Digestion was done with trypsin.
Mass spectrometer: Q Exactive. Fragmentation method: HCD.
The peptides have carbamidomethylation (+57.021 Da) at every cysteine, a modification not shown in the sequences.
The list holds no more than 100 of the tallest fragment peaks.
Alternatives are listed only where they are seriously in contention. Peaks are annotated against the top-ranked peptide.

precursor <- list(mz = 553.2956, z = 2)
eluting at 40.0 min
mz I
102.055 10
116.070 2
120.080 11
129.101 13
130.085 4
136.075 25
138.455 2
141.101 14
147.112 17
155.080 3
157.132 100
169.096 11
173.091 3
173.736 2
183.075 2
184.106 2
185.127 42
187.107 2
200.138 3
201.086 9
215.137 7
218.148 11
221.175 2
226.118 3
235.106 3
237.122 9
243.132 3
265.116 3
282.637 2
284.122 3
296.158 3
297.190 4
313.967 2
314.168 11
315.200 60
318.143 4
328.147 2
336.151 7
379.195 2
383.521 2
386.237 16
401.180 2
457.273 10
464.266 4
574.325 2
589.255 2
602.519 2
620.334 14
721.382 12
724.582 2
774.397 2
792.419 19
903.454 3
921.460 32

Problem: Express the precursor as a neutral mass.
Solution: From (m/z − 1.00728) × 2 we get 1104.577 Da.

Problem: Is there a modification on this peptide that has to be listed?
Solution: None to report.

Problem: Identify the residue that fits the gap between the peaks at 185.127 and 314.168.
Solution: The interval measures 129.041 and matches glutamate (E), residue mass 129.043.

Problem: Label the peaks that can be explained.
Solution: 102.055 = Imm-E | 129.101 = y1-H2O | 130.085 = y1-NH3 | 136.075 = Imm-Y | 141.101 = internal-AP-CO | 147.112 = y1 | 155.080 = internal-AT-H2O | 157.132 = a2 | 169.096 = internal-AP | 173.091 = internal-AT | 183.075 = internal-EA-H2O | 185.127 = b2 | 200.138 = y2-H2O | 201.086 = internal-EA | 215.137 = internal-LE-CO | 218.148 = y2 | 235.106 = internal-YA | 237.122 = internal-TY-CO | 243.132 = internal-LE | 265.116 = internal-TY | 296.158 = b3-H2O | 297.190 = y3-H2O | 314.168 = b3 | 315.200 = y3 | 318.143 = internal-ATY-H2O | 336.151 = internal-ATY | 386.237 = y4 | 457.273 = y5 | 620.334 = y6 | 721.382 = y7 | 792.419 = y8 | 903.454 = y9-H2O | 921.460 = y9

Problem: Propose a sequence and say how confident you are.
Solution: ALEATYAAPAK [99%]

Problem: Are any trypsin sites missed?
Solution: No site was missed.